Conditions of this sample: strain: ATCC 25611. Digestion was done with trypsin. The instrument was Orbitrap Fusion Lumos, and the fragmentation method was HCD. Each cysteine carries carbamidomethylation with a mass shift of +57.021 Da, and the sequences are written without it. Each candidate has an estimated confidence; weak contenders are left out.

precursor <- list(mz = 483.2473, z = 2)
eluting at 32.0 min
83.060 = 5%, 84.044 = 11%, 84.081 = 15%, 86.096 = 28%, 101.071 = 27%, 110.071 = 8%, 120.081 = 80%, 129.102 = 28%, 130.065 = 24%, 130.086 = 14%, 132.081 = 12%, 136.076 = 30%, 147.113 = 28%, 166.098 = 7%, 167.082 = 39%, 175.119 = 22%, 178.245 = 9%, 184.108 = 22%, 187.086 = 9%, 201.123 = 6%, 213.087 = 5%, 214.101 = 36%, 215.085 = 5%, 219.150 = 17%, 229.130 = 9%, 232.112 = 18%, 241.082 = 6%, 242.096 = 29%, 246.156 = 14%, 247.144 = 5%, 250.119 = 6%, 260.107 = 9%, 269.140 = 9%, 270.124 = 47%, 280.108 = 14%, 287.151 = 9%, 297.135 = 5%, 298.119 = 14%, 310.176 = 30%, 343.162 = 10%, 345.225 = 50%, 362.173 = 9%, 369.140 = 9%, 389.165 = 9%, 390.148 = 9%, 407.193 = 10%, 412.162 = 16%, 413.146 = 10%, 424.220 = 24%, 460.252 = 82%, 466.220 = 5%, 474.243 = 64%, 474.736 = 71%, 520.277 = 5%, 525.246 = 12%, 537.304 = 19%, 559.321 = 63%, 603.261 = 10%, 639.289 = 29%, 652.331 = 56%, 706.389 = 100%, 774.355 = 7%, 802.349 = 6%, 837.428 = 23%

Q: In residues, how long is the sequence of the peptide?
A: 8 residues long.

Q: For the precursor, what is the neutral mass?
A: Applying (m/z − 1.00728) × 2 yields 964.480 Da.

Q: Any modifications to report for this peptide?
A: None to report.

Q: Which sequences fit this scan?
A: QMFVDVAR (firm)

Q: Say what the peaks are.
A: y1 175.12, y2 246.16, y3 345.23, y4 460.25, y5 559.32, y6 706.39, y7 837.43, b2 260.11, y2-NH3 229.13, b2-H2O 242.10, b3-H2O 389.17, b3-NH3 390.15, b5-H2O 603.26, b7-NH3 774.36, a1 101.07, a2 232.11, p-H2O++ 474.24, p-NH3++ 474.74, internal FV-CO 219.15, internal FV 247.14, internal FVD 362.17, Q-NH3 immonium 84.04, F immonium 120.08